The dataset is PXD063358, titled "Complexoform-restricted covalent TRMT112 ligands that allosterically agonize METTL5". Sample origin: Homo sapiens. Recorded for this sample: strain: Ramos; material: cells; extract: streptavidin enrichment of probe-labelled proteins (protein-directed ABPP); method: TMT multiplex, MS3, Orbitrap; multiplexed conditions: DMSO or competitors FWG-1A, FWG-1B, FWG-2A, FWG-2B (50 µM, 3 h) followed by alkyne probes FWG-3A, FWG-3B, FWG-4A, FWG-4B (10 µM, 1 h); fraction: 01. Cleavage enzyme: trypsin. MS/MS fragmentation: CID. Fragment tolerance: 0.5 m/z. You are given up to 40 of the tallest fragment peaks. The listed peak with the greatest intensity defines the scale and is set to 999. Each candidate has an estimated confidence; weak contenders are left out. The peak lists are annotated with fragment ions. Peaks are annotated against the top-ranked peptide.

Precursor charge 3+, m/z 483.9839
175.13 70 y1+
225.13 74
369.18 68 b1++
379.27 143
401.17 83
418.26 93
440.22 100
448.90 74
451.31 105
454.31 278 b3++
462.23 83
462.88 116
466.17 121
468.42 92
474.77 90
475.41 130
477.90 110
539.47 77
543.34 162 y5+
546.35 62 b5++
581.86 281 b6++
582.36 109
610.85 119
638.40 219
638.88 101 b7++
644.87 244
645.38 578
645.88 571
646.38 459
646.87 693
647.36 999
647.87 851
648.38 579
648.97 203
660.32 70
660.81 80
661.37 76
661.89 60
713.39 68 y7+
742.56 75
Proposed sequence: (+304.21)-K(+304.21)GIPSALR
Reliability: 90%
Mods: a TMTpro tag on the N-terminus and a TMTpro tag on K1; Formula: C53[13C]14H118N14[15N]4O16; Bonds covered: 5 of 7; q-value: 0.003; Organism: Homo sapiens; Neutral mass: 1448.930 Da